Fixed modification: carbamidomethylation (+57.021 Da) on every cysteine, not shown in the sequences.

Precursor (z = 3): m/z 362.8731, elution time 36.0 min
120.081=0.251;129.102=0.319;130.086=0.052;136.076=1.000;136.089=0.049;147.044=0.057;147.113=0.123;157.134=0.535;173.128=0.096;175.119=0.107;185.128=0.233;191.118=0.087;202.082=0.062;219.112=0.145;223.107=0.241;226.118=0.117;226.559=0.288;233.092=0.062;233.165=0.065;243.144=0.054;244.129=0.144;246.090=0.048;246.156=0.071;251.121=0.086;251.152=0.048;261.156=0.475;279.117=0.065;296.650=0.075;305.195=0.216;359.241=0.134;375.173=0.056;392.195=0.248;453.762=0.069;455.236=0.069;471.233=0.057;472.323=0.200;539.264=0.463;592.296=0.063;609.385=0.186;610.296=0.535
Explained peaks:
| m/z | ion |
|---|---|
| 175.119 | y1 |
| 246.156 | y2 |
| 359.241 | y3 |
| 472.323 | y4 |
| 609.385 | y5 |
| 305.195 | y5++ |
| 453.762 | y8-NH3++ |
| 136.076 | imm Y |
ID: YNSLHLIAR
Match confidence: 0.99
Mods: none
Intensity explained: 27%
Bonds covered: 5 of 8
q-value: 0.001
Taxon: Fervidobacterium pennivorans
Precursor neutral mass: 1085.597 Da

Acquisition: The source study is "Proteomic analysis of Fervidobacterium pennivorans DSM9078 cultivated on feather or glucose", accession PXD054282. Sample origin: Fervidobacterium pennivorans DSM 9078. Enzymatic digestion was performed using trypsin. For these measurements the instrument was Orbitrap Exploris 480.